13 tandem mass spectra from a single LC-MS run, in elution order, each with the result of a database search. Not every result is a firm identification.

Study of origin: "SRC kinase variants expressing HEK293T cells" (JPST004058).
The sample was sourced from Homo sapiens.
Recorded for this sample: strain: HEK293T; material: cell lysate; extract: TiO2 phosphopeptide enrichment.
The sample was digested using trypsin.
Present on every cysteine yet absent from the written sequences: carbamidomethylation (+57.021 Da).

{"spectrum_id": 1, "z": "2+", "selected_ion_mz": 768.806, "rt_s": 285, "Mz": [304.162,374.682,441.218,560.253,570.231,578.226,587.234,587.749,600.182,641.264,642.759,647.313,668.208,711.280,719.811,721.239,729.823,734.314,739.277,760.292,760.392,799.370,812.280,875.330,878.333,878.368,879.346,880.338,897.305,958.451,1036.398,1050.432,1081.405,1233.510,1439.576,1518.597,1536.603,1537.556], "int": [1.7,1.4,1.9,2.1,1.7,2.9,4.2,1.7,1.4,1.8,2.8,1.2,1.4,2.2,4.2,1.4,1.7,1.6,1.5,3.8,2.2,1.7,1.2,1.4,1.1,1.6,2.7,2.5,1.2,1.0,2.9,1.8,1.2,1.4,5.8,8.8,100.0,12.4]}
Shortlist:
  AYEHSAY(+79.97)GHHER, likely
  AYEHS(+79.97)AYGHHER, unlikely
The peaks do not settle the modification site.
Observed mass: 1535.597 Da
Peak labels (top candidate): 304.16 = y2; 441.22 = y3; 570.23 = b5-18; 578.23 = y9-18^2; 587.23 = y9^2; 641.26 = b6-18; 719.81 = precursor-98^2; 760.29 = precursor-17^2; 878.33 = y6; 1036.40 = y8; 1536.60 = precursor

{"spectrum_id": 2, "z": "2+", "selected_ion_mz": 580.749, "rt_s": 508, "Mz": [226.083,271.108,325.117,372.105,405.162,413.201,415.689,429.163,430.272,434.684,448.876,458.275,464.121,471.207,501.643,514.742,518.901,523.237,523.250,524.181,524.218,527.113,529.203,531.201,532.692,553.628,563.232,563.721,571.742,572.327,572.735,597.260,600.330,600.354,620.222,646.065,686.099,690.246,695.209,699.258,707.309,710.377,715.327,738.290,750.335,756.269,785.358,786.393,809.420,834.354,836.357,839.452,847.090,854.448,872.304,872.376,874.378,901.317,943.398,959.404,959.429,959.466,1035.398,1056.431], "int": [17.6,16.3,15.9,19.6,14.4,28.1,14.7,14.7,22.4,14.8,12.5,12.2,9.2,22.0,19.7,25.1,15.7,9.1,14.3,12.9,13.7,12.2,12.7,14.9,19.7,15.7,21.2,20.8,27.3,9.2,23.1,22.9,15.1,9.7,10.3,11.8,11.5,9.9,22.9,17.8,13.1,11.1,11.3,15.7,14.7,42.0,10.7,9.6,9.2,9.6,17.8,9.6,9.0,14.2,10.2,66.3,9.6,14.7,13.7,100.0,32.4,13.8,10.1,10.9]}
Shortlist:
  NSSSSTS(+79.97)PVSK, probable
  NSSSSTSPVS(+79.97)K, unlikely
The peaks do not settle the modification site.
Chemical formula: C42H74N13O23P; Bonds covered: 5 of 10; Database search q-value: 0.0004; Observed mass: 1159.483 Da; Order not shown by the fragments: N1-S2, S5-T6, P8-K11
Peak labels (top candidate): 271.11 = b3-18; 430.27 = y4; 471.21 = y9-18^2; 571.74 = precursor-18^2; 597.26 = y5; 600.33 = y6-98; 785.36 = y7; 872.38 = y8; 959.40 = y9

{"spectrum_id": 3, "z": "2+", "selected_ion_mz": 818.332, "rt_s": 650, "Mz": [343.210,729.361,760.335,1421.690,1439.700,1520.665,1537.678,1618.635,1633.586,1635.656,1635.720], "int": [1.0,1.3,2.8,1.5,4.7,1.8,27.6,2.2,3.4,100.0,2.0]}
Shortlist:
  S(+79.97)SVQGASSREGS(+79.97)PAR, unlikely
  SS(+79.97)VQGASSREGS(+79.97)PAR, unlikely
  SSVQGAS(+79.97)SREGS(+79.97)PAR, unlikely
  SSVQGASS(+79.97)REGS(+79.97)PAR, unlikely
The peaks do not settle the modification site.
Observed mass: 1634.649 Da
Peak labels (top candidate): 343.21 = y3; 1635.66 = precursor

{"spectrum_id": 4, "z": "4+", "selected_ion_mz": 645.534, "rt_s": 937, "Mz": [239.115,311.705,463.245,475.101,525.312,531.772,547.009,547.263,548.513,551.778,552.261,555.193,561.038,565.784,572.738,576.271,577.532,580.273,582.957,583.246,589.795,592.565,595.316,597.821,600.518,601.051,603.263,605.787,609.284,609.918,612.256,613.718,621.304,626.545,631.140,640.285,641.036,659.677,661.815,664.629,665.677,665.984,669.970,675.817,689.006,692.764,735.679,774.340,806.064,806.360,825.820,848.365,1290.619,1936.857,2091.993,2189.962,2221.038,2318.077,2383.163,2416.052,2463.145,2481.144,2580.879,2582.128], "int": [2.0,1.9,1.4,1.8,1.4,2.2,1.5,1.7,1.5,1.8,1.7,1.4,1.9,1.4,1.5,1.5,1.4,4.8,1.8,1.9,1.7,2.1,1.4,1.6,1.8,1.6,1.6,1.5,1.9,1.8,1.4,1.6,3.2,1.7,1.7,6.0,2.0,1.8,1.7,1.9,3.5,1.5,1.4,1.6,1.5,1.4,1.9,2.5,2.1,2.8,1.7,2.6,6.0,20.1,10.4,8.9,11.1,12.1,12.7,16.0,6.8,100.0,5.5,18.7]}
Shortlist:
  YPEPERPS(+79.97)SRAS(+79.97)HSSERPPPR, unlikely
  YPEPERPSS(+79.97)RAS(+79.97)HSSERPPPR, unlikely
  YPEPERPS(+79.97)S(+79.97)RASHSSERPPPR, unlikely
The peaks do not settle the modification site.
Observed mass: 2578.107 Da
Peak labels (top candidate): 463.25 = y8^2; 531.77 = y9^2; 603.26 = y15^3; 640.29 = b10^2; 641.04 = precursor-18^4; 2091.99 = y18-98; 2189.96 = y18; 2221.04 = y19-98; 2318.08 = y20-98; 2416.05 = y20

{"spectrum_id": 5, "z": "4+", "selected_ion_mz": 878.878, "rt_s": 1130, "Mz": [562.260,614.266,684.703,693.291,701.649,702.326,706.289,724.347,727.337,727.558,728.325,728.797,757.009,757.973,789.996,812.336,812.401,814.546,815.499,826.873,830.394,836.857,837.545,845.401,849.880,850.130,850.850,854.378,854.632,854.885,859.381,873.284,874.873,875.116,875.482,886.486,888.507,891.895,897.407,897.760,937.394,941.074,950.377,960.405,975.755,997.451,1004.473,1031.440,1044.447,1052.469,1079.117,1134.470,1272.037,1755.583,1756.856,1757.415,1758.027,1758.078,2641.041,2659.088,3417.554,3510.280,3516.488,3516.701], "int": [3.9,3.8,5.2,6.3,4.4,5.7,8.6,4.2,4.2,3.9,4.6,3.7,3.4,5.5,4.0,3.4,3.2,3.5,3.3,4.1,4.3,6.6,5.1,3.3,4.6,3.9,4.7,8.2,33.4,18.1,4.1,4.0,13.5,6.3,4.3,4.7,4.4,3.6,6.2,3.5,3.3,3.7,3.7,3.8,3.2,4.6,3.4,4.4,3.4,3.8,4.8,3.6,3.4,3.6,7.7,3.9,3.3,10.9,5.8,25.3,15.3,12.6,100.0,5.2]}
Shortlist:
  LGSASSSHGSIQES(+79.97)HKASRDPS(+79.97)PIQDGNEDMK, unlikely
  LGSASSSHGSIQESHKAS(+79.97)RDPS(+79.97)PIQDGNEDMK, unlikely
  LGSASSSHGS(+79.97)IQESHKASRDPS(+79.97)PIQDGNEDMK, unlikely
The peaks do not settle the modification site.
Observed mass: 3511.483 Da
Peak labels (top candidate): 693.29 = y6; 701.65 = b20^3; 727.34 = b8; 757.97 = y19^3; 854.38 = precursor-98^4; 1031.44 = y9-18; 1044.45 = y18-17^2; 1079.12 = b30^3

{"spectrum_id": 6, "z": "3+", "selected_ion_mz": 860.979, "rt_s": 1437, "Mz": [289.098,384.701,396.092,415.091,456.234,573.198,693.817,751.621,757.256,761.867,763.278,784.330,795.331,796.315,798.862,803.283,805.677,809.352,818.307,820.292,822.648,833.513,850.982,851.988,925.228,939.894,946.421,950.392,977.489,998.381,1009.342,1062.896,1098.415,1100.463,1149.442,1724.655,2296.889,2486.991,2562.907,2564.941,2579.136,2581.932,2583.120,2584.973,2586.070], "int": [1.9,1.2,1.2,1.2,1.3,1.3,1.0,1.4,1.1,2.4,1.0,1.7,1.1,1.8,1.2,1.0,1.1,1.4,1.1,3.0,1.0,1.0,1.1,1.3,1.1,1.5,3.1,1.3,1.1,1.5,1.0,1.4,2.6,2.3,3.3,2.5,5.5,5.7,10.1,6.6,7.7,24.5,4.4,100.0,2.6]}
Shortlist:
  DTY(+79.97)Y(+79.97)DFDAEAADHKQEEDMK, possible
  DT(+79.97)YY(+79.97)DFDAEAADHKQEEDMK, unlikely
  DT(+79.97)Y(+79.97)YDFDAEAADHKQEEDMK, unlikely
The peaks do not settle the modification site.
Observed mass: 2579.915 Da
Peak labels (top candidate): 939.89 = y16^2

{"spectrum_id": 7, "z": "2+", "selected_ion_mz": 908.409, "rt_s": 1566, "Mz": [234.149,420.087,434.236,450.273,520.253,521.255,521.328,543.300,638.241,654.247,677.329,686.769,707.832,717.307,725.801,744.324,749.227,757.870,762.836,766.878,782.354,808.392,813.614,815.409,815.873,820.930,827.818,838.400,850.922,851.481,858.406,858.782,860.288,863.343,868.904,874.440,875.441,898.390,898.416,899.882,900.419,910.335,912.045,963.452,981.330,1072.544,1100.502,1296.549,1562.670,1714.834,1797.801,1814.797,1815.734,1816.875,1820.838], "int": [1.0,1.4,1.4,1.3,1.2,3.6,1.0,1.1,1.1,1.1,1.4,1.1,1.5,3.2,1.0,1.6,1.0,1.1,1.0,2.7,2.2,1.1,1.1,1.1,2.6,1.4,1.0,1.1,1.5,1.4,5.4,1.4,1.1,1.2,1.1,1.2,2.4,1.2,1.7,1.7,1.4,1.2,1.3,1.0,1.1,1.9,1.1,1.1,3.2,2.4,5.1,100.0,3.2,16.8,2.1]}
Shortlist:
  DAPVHGS(+79.97)PTGPGAWTASK, probable
Chemical formula: C76H115N22O28P; Bonds covered: 5 of 17; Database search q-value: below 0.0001; Observed mass: 1814.803 Da; Order not shown by the fragments: D1-V4, G6-S7, P8-T9, G10-A16, S17-K18
Peak labels: 234.15 = y2; 520.25 = b5; 717.31 = y14^2; 874.44 = y9; 899.88 = precursor-17^2; 1072.54 = y11; 1296.55 = y13

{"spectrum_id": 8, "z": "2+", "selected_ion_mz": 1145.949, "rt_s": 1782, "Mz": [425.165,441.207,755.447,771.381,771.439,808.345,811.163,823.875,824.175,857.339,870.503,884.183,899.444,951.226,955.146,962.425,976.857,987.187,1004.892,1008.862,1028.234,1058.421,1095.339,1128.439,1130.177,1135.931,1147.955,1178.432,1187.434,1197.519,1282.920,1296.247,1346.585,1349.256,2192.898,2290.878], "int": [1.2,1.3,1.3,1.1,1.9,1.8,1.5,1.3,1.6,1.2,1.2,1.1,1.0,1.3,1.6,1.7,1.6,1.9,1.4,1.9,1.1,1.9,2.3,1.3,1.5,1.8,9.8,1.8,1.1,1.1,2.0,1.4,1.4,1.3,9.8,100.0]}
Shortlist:
  SAYQEYDS(+79.97)DS(+79.97)DVPEELKR, unlikely
  S(+79.97)AYQEY(+79.97)DSDSDVPEELKR, unlikely
  S(+79.97)AYQEYDSDS(+79.97)DVPEELKR, unlikely
  SAYQEY(+79.97)DSDS(+79.97)DVPEELKR, unlikely
The peaks do not settle the modification site.
Observed mass: 2289.883 Da
Peak labels (top candidate): 771.44 = y6; 857.34 = b7; 870.50 = y7; 976.86 = y15-17^2; 2290.88 = precursor

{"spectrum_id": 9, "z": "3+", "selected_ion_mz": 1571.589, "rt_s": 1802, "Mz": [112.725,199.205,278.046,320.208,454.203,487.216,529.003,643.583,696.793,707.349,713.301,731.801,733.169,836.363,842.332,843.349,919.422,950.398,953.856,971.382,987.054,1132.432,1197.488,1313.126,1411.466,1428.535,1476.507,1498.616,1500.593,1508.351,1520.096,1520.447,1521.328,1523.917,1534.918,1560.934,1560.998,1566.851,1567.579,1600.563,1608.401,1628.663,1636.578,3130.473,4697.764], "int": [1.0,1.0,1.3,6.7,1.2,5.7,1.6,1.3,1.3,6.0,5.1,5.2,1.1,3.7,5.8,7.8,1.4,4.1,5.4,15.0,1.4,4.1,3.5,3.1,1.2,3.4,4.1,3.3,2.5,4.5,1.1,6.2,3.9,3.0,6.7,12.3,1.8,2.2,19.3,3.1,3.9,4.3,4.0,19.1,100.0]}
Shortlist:
  VEEEPEEEPEETAEDTTEDTEQDEDEEM(+15.99)DVGT(+79.97)DEEEETAK, unlikely
  VEEEPEEEPEETAEDTTEDT(+79.97)EQDEDEEM(+15.99)DVGTDEEEETAK, unlikely
  VEEEPEEEPEETAEDTT(+79.97)EDTEQDEDEEM(+15.99)DVGTDEEEETAK, unlikely
  VEEEPEEEPEETAEDT(+79.97)TEDTEQDEDEEM(+15.99)DVGTDEEEETAK, unlikely
The peaks do not settle the modification site.
Observed mass: 4711.745 Da
Peak labels (top candidate): 713.30 = b6; 842.33 = b7; 950.40 = y8; 971.38 = b8; 1197.49 = b10; 1498.62 = b13

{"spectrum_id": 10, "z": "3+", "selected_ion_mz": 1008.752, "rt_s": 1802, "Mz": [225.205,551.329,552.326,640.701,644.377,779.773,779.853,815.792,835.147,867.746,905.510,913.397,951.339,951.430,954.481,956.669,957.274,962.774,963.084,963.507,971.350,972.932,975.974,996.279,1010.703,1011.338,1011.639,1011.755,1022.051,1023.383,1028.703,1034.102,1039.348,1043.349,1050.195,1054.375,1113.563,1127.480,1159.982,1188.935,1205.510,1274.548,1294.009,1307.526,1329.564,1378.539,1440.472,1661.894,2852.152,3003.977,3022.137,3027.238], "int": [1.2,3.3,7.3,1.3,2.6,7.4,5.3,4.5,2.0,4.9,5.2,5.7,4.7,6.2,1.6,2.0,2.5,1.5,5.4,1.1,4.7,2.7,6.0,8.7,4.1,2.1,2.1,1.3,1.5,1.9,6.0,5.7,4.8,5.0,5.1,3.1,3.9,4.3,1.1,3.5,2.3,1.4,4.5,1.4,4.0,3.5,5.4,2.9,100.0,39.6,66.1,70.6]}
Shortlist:
  TAPPALPTGYDSEEEEESRPM(+15.99)SY(+79.97)DEK, unlikely
  TAPPALPTGY(+79.97)DSEEEEESRPM(+15.99)SYDEK, unlikely
  TAPPALPTGYDSEEEEESRPM(+15.99)S(+79.97)YDEK, unlikely
The peaks do not settle the modification site.
Observed mass: 3023.234 Da
Peak labels (top candidate): 551.33 = b6; 1188.94 = y19^2; 1294.01 = y21^2; 2852.15 = y24

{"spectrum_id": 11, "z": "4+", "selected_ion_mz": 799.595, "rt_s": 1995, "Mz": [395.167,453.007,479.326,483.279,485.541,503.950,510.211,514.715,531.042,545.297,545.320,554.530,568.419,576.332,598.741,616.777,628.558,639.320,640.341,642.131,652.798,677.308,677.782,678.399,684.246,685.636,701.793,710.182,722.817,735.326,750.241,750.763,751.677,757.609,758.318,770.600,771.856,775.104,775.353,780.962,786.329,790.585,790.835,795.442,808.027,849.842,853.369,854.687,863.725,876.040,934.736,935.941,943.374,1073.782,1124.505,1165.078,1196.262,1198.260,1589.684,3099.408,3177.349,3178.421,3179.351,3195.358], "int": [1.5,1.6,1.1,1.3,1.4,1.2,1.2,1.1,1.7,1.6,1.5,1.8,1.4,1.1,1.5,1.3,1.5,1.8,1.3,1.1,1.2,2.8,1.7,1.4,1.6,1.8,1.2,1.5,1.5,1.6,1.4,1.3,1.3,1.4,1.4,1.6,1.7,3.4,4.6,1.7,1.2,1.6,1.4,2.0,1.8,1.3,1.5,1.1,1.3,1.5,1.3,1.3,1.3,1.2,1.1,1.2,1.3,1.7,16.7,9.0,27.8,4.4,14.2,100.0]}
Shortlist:
  EQHNVS(+79.97)PRDSAEGNDSY(+79.97)PSGIHLELQR, possible
  EQHNVS(+79.97)PRDSAEGNDSYPS(+79.97)GIHLELQR, unlikely
  EQHNVSPRDSAEGNDS(+79.97)Y(+79.97)PSGIHLELQR, unlikely
  EQHNVS(+79.97)PRDS(+79.97)AEGNDSYPSGIHLELQR, unlikely
The peaks do not settle the modification site.
Observed mass: 3194.351 Da
Peak labels (top candidate): 395.17 = b3; 483.28 = y8^2; 514.72 = b8^2; 545.30 = y4; 677.31 = b6-98; 775.10 = precursor-98^4; 775.35 = y20^3; 795.44 = y6; 849.84 = b15-18^2; 853.37 = b16-98^2; 3195.36 = precursor

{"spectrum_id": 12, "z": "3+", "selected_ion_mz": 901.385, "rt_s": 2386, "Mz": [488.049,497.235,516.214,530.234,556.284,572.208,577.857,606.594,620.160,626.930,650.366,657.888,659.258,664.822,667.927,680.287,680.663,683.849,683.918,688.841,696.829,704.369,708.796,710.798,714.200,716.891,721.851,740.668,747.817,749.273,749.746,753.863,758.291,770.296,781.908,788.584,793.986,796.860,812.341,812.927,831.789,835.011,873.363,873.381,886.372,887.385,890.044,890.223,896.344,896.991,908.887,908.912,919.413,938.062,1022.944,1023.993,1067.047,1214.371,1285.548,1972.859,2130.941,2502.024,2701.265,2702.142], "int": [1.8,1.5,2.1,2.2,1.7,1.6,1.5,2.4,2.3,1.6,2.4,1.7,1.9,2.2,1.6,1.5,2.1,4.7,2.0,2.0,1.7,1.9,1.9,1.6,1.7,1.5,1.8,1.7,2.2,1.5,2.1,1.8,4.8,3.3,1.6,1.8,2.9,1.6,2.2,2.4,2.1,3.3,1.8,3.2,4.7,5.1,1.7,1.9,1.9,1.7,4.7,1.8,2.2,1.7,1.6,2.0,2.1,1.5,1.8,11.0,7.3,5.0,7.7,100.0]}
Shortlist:
  SLY(+79.97)QSAGVAPESFEY(+79.97)IEAHGTGTK, possible
  S(+79.97)LYQSAGVAPESFEY(+79.97)IEAHGTGTK, unlikely
  SLY(+79.97)QSAGVAPESFEYIEAHGT(+79.97)GTK, unlikely
  SLY(+79.97)QSAGVAPESFEYIEAHGTGT(+79.97)K, unlikely
The peaks do not settle the modification site.
Observed mass: 2701.133 Da
Peak labels (top candidate): 572.21 = b4; 873.38 = y15^2; 886.37 = b8; 908.89 = y16^2; 1285.55 = y11; 1972.86 = y18; 2130.94 = y20; 2502.02 = y22; 2702.14 = precursor

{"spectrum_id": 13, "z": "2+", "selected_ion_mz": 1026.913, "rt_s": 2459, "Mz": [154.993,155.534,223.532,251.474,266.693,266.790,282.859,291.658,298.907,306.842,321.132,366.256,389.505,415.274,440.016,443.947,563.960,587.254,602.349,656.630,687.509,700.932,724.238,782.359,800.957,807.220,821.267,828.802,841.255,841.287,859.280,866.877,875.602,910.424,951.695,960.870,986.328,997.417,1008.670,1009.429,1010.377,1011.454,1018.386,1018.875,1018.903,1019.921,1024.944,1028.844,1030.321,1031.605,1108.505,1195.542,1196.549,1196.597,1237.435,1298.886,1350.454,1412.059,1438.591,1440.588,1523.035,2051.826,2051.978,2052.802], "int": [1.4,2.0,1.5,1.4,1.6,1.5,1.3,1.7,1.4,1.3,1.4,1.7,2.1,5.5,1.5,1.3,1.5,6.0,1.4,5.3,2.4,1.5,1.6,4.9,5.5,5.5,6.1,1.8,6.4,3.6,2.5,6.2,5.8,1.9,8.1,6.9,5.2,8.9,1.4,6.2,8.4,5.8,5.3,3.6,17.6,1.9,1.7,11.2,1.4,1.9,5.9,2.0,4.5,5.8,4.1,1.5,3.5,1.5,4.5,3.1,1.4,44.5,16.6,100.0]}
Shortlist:
  QGENWY(+79.97)SPTEFEAMAGR, probable
Chemical formula: C86H122N23O32PS; Bonds covered: 5 of 16; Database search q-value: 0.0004; Observed mass: 2051.811 Da; Order not shown by the fragments: Q1-W5, E10-R17
Peak labels: 841.26 = b6-17; 910.42 = y8; 1011.45 = y9; 1018.39 = precursor-17^2; 1108.51 = y10; 1195.54 = y11; 1438.59 = y12